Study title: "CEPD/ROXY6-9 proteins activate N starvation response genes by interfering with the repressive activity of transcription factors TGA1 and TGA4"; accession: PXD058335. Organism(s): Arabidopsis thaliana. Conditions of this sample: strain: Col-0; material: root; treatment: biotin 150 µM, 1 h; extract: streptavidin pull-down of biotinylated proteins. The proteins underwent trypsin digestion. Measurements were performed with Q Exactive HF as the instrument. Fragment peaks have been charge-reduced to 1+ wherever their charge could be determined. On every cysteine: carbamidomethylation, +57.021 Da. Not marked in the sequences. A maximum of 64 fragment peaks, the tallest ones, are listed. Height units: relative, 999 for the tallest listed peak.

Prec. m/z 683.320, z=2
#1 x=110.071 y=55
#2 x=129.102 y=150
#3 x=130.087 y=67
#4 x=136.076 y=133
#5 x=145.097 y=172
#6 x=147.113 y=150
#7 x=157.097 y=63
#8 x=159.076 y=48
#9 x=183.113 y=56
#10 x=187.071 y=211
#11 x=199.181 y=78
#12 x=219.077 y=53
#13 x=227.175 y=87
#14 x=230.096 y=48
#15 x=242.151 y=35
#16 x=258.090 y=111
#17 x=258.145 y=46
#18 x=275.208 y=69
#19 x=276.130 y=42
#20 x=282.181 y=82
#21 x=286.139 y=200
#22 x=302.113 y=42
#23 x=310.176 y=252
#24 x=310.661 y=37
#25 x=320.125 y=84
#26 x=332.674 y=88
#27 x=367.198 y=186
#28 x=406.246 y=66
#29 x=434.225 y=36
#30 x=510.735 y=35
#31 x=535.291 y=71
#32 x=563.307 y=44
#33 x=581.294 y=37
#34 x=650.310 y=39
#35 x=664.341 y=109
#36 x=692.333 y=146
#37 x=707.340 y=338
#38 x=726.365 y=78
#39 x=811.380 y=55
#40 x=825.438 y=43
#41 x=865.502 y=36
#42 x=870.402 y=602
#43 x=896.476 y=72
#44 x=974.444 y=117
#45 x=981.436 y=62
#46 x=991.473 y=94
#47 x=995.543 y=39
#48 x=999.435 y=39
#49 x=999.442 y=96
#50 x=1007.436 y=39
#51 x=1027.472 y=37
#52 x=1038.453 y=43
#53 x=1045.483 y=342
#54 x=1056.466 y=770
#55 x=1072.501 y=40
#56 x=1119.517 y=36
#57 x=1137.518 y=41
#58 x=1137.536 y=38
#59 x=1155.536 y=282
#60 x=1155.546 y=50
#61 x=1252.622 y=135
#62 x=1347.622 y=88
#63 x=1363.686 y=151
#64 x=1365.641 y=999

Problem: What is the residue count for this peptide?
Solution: Peptide length = 12 residues.

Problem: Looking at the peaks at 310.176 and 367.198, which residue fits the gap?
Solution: The observed gap, 57.022, agrees with the residue mass of glycine (G), 57.021.

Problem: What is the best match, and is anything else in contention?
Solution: (-17.03)-QVVGEYGDEMKK
ID confidence: firm, 99%
Lower-ranked matches: none

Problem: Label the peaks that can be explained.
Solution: 129.102 (y1-H2O) | 130.087 (y1-NH3) | 136.076 (imm(Y)) | 147.113 (y1) | 157.097 (int VG) | 159.076 (int GE-CO) | 183.113 (a2) | 187.071 (int GE) | 275.208 (y2) | 282.181 (a3) | 286.139 (int VGE) | 310.176 (b3) | 367.198 (b4) | 406.246 (y3) | 535.291 (y4) | 707.340 (y6) | 870.402 (y7) | 981.436 (y8-H2O) | 999.442 (y8) | 1038.453 (y9-H2O) | 1056.466 (y9) | 1137.518 (y10-H2O) | 1155.536 (y10) | 1365.641 (parent)